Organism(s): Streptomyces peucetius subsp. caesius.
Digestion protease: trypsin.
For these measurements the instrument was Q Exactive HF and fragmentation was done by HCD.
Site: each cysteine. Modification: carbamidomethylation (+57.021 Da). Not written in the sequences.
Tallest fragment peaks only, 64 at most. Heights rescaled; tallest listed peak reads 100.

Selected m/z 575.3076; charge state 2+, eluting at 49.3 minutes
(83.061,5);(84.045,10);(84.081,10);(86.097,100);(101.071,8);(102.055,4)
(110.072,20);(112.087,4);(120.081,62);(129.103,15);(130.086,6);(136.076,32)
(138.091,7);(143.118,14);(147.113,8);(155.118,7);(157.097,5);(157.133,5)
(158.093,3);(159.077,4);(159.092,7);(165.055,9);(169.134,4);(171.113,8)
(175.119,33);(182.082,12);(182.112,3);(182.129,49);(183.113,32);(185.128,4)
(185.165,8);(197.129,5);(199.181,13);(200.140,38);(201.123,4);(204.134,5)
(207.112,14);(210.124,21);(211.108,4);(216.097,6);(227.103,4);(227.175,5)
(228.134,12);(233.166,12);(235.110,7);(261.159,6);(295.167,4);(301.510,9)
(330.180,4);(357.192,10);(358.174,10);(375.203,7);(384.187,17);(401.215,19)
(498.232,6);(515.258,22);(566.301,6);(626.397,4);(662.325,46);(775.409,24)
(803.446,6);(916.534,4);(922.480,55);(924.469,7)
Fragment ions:
- imm(E-H2O), 84.045
- imm(L/I), 86.097
- a1, 101.071
- imm(E), 102.055
- imm(R-NH3), 112.087
- imm(F), 120.081
- y1-NH3, 158.093
- y1, 175.119
- a2, 200.140
- b2-H2O, 210.124
- b2-NH3, 211.108
- internal PE, 227.103
- b2, 228.134
- internal FL-CO, 233.166
- internal FL, 261.159
- b3-H2O, 357.192
- b3-NH3, 358.174
- b3, 375.203
- y3-NH3, 384.187
- y3, 401.215
- y4-NH3, 498.232
- y4, 515.258
- precursor-H2O^2, 566.301
- y5, 662.325
- y6, 775.409
- y7, 922.480
Possible identities:
1. QVFLFNPER | 99%
Intensity explained: 59%
Backbone bonds with an ion: 6 of 8
Protein match: Endonuclease/exonuclease/phosphatase family protein (OGH68_08240, A0ABY6I3B8)
Protein positions: 415-423